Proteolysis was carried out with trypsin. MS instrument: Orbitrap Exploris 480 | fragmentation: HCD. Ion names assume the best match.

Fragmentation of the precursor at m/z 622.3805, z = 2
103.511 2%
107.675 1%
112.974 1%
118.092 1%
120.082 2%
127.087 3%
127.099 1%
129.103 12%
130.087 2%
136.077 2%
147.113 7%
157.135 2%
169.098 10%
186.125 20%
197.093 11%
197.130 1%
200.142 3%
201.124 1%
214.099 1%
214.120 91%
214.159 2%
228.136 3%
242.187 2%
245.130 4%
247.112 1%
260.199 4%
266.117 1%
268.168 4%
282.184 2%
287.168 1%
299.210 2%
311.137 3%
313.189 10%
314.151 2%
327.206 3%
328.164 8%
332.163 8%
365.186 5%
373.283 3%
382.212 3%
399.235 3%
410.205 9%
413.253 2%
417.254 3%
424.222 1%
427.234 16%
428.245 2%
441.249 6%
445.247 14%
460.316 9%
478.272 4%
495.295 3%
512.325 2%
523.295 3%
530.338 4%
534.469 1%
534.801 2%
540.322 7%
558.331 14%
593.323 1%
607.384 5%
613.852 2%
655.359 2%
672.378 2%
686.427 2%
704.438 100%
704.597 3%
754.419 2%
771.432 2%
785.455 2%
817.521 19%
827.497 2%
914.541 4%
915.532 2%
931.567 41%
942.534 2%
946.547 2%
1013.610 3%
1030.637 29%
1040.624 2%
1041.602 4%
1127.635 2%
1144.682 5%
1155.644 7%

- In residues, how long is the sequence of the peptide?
  Residues: 11.

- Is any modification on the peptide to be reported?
  No, nothing to report.

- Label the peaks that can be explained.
  147.113 y1, 260.199 y2, 373.283 y3, 460.316 y4, 607.384 y5, 704.438 y6, 817.521 y7, 931.567 y8, 1030.637 y9, 1144.682 y10, 214.120 b2, 313.189 b3, 427.234 b4, 540.322 b5, 129.103 y1-18, 130.087 y1-17, 242.187 y2-18, 686.427 y6-18, 914.541 y8-17, 1013.610 y9-17, 197.093 b2-17, 410.205 b4-17, 523.295 b5-17, 186.125 a2, 399.235 a4, 512.325 a5, 200.142 int(NI-28), 201.124 int(SL), 228.136 int(NI), 245.130 int(PF), 314.151 int(PFS-18), 327.206 int(VNI), 328.164 int(NVN), 332.163 int(PFS), 441.249 int(NVNI), 445.247 int(IPFS), 558.331 int(PFSLI), 120.082 immonium F

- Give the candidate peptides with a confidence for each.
  1) VNVNIPFSLIK (prob. 99%)